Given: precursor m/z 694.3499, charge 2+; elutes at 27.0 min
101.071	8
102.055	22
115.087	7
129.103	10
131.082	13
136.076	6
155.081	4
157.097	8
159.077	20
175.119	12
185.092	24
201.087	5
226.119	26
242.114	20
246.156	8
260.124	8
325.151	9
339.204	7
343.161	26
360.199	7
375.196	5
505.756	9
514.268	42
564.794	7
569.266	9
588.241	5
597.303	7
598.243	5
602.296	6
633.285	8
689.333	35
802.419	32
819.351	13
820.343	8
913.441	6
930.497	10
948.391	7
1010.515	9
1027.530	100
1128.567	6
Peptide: SATTPQLSNQANR (very strong, 99%)
Modifications: none
Elemental formula: C55H94N20O22
Calculated monoisotopic mass: 1386.6852 Da
Error: +0.1 ppm
Protein: IP06839p (Dmel\CG15317, Q9W333)
Protein positions: 34-46
Taxon: Drosophila melanogaster
Precursor neutral mass: 1386.685 Da
Matched peaks:
101.071	8 [immonium Q]
102.055	22 [?]
115.087	7 [?]
129.103	10 [?]
131.082	13 [a2]
136.076	6 [?]
155.081	4 [?]
157.097	8 [?]
159.077	20 [b2]
175.119	12 [y1]
185.092	24 [?]
201.087	5 [?]
226.119	26 [internal-PQ]
242.114	20 [b3-H2O]
246.156	8 [?]
260.124	8 [b3]
325.151	9 [?]
339.204	7 [internal-PQL]
343.161	26 [b4-H2O]
360.199	7 [y3]
375.196	5 [?]
505.756	9 [y9-NH3 2+]
514.268	42 [y9 2+]
564.794	7 [y10 2+]
569.266	9 [?]
588.241	5 [?]
597.303	7 [?]
598.243	5 [?]
602.296	6 [y5]
633.285	8 [?]
689.333	35 [y6]
802.419	32 [y7]
819.351	13 [?]
820.343	8 [?]
913.441	6 [y8-NH3]
930.497	10 [?]
948.391	7 [?]
1010.515	9 [?]
1027.530	100 [y9]
1128.567	6 [y10]

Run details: Sample: Drosophila melanogaster. Proteins were digested with trypsin. Instrument used: Q Exactive. Fragmentation used: HCD.